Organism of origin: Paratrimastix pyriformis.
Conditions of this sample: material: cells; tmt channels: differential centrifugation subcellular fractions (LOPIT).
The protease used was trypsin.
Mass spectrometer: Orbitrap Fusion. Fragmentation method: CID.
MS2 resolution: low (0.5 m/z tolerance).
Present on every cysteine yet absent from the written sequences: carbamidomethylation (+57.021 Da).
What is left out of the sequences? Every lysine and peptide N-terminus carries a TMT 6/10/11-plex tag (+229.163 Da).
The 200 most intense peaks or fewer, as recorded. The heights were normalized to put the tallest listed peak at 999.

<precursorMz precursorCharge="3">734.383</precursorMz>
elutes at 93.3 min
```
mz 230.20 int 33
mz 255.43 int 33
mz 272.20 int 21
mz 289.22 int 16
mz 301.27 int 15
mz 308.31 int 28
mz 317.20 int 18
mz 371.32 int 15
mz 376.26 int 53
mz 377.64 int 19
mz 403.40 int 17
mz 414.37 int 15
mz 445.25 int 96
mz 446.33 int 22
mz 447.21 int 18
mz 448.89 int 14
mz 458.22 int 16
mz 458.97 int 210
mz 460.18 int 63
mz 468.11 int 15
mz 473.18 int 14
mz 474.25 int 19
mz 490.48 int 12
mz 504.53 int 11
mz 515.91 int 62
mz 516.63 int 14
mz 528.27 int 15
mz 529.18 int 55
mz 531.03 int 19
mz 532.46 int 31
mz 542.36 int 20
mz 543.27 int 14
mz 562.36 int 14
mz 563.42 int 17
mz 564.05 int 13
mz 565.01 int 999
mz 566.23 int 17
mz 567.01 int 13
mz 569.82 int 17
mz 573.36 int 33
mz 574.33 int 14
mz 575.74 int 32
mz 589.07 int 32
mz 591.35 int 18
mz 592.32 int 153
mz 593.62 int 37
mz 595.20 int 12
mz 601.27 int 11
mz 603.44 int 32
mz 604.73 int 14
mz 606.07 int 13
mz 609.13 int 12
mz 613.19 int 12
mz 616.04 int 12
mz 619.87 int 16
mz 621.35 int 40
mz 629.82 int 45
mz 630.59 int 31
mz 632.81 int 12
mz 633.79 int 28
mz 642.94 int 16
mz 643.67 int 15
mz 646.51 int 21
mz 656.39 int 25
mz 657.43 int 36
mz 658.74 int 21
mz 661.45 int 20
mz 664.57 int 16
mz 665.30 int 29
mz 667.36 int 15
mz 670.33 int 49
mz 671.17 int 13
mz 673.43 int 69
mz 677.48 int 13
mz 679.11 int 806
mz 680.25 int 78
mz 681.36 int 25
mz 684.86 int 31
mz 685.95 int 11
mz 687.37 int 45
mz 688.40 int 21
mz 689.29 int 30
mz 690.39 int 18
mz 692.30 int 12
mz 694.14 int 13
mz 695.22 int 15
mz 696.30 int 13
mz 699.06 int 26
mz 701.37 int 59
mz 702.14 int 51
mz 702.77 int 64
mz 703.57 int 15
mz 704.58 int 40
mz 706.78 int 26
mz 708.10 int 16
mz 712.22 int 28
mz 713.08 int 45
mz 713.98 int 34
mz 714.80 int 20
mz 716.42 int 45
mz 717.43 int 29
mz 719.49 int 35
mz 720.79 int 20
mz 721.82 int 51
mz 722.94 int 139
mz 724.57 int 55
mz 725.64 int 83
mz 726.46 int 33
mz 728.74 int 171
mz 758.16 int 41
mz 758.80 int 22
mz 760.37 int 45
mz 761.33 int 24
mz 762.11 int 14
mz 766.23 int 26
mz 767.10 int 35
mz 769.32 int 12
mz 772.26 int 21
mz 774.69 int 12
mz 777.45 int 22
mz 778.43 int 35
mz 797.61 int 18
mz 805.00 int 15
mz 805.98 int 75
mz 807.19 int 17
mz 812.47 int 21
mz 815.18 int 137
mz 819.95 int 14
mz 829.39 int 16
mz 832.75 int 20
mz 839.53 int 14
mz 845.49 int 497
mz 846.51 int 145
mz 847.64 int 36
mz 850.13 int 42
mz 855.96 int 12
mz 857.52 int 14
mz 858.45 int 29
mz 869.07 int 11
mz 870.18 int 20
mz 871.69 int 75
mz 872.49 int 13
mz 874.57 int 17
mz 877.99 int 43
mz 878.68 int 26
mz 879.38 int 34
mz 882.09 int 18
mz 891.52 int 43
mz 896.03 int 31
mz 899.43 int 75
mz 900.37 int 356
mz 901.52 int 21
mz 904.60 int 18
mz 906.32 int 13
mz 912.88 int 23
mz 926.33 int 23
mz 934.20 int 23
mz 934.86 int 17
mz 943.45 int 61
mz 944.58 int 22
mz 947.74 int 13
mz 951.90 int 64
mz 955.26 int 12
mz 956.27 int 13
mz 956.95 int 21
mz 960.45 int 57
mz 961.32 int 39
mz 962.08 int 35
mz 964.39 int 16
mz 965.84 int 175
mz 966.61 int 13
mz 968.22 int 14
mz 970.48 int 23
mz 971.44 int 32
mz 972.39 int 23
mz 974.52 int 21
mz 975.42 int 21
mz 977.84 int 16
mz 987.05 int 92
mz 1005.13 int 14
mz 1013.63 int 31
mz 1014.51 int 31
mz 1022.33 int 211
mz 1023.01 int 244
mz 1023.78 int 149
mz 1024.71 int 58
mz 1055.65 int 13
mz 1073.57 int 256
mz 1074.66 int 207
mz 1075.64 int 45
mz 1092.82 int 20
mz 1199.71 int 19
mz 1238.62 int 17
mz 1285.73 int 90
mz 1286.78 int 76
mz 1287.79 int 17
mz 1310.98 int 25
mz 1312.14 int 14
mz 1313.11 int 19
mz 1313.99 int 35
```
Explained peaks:
272.20 → y2
445.25 → b2
446.33 → b2 isotope
458.97 → b6^2
565.01 → b8^2
573.36 → y5
574.33 → y5 isotope
592.32 → b3
679.11 → b10^2
687.37 → y6
688.40 → y6 isotope
728.74 → prec-H2O^3
760.37 → b5
761.33 → b5 isotope
815.18 → b13^2
845.49 → y8
846.51 → y8 isotope
900.37 → b15^2
960.45 → y9
961.32 → y9 isotope
965.84 → b16^2
1013.63 → b7
1073.57 → y10
1074.66 → y10 isotope
1285.73 → y12
1286.78 → y12 isotope
Possible peptides:
1. SQFPARPDIDSANIGMPR (prob. 99%)
Backbone bonds with an ion: 12 of 17
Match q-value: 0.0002
Precursor neutral mass: 2200.127 Da